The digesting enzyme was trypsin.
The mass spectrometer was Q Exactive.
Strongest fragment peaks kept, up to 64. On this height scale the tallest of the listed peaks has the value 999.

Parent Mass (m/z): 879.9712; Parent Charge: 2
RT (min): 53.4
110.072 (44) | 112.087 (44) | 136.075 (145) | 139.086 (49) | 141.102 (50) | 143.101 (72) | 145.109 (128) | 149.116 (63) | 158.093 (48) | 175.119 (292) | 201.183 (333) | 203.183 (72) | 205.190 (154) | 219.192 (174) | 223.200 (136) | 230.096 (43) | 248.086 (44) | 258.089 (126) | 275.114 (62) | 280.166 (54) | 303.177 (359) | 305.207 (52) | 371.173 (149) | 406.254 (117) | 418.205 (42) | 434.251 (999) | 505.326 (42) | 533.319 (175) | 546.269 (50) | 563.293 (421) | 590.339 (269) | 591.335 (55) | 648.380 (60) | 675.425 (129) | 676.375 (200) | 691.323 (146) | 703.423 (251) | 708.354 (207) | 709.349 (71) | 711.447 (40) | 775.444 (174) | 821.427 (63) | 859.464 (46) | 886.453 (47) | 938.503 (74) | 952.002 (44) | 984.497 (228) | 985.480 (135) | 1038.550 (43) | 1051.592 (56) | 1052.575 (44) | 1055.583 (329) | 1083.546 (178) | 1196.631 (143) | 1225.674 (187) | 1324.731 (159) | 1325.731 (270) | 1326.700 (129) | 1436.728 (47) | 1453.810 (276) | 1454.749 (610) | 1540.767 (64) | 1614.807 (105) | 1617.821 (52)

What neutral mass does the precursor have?
The neutral mass is 1757.928 Da, from (m/z − 1.00728) × 2.

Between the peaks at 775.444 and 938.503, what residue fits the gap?
Measured gap 163.059 versus residue mass 163.063: a match to tyrosine (Y).

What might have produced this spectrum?
[+304.2054]-EEIVYLPC[+57.0215]IYR (prob. 99%)

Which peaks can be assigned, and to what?
imm. R-NH3 112.087, imm. Y 136.075, y1-NH3 158.093, y1 175.119, internal-LPC[+57.0215] 371.173, a1 406.254, b1 434.251, b2 563.293, a3 648.380, b3 676.375, y5-NH3 691.323, y5 708.354, b4 775.444, y6 821.427, b5 938.503, y7 984.497, b6 1051.592, y8 1083.546, y9 1196.631